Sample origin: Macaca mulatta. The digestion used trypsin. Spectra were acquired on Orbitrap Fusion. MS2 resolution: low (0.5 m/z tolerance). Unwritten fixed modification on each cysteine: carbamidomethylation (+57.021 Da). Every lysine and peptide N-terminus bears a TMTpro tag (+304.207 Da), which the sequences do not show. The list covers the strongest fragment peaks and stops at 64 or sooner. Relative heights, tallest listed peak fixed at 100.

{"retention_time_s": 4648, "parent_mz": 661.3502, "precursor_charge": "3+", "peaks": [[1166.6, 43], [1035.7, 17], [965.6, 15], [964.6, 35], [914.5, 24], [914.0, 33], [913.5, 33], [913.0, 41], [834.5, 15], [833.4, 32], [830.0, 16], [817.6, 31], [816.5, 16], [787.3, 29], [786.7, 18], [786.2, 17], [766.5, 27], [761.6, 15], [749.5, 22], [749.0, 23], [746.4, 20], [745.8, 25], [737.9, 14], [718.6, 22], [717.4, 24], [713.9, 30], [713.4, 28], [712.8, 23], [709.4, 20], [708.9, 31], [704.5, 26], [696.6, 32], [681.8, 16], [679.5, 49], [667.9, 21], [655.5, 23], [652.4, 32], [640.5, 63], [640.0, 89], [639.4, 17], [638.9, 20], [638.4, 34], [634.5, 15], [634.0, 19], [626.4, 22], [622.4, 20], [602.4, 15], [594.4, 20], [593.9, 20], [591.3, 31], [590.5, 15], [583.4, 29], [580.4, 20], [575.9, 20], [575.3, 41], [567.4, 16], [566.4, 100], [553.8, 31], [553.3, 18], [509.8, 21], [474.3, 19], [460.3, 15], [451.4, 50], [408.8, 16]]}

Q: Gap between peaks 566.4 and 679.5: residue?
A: The gap amounts to 113.1; the matching residue is leucine or isoleucine (L/I) at residue mass 113.1.

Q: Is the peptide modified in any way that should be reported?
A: None to report.

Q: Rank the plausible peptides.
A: WVQDSMDHLDK (99%)

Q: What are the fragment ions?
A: 451.4 is y_1; 566.4 is y_2; 567.4 is y_2 13C; 575.3 is y_7(2+); 590.5 is b_2; 652.4 is b_8(2+); 655.5 is p-H2O(3+); 679.5 is y_3; 708.9 is b_9(2+); 746.4 is y_10(2+); 766.5 is b_10(2+); 816.5 is y_4 or b_4-NH3; 833.4 is b_4; 834.5 is b_4 13C; 1166.6 is b_7

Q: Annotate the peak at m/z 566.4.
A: m/z 566.4 = y_2; the last 2 residues (DK), charge 1+.

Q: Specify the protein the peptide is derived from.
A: C-C motif chemokine 2 (CCL2, P61275), residues 82 to 92.